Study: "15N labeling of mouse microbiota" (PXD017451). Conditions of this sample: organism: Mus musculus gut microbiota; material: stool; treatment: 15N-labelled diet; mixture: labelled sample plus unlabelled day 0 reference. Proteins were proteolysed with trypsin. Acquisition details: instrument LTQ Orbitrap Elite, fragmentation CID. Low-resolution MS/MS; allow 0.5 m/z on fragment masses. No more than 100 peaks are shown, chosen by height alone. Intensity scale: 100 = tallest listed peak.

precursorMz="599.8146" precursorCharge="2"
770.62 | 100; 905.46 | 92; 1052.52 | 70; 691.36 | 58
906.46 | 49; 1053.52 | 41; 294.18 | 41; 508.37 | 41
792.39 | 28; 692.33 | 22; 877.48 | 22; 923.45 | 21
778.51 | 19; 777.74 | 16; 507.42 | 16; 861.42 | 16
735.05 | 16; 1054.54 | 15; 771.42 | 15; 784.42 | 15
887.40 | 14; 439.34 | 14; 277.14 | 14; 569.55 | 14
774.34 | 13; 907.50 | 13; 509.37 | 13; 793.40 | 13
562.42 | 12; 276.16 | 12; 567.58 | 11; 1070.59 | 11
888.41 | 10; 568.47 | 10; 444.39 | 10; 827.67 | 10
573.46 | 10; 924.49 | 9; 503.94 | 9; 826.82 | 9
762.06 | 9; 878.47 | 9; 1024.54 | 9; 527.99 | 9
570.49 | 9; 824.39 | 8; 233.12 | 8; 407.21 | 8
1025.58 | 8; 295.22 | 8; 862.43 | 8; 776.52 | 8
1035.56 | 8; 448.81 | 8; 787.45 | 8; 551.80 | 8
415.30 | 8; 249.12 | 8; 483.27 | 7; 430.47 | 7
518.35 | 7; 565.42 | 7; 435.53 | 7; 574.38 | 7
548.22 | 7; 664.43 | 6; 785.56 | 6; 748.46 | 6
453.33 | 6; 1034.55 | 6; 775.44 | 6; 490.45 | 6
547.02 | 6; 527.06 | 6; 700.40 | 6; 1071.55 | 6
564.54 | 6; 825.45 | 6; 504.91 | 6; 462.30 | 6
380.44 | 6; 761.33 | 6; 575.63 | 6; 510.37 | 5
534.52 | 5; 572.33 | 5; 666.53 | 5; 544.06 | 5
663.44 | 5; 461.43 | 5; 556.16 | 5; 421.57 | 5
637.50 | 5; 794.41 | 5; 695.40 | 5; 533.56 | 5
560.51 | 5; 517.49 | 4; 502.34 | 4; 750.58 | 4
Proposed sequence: GSNRFETLFK - very strong, 99%
Modifications: none | Formula: C54H83N15O16 | Monoisotopic mass: 1197.6142 Da | Explained intensity: 48% | Cleavages seen: 6 of 9 | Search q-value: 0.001 | Measured neutral mass: 1197.615 Da | Termini: one end was not made by the enzyme | Order not shown by the fragments: G1-S2, N3-R4, F5-E6
Explained peaks: 294.18 y2 | 407.21 y3 | 508.37 y4 | 784.42 y6 | 1054.54 y8 | 527.99 y8(2+) | 415.30 b4 | 691.36 b6 | 792.39 b7 | 905.46 b8 | 1052.52 b9 | 276.16 y2-H2O | 277.14 y2-NH3 | 774.34 b7-H2O | 887.40 b8-H2O | 1034.55 b9-H2O | 1035.56 b9-NH3 | 877.48 a8 | 1024.54 a9 | 562.42 b5 or y9-H2O(2+) | 509.37 y4 isotope | 692.33 b6 isotope | 785.56 y6 isotope | 793.40 b7 isotope | 906.46 b8 isotope | 1053.52 b9 isotope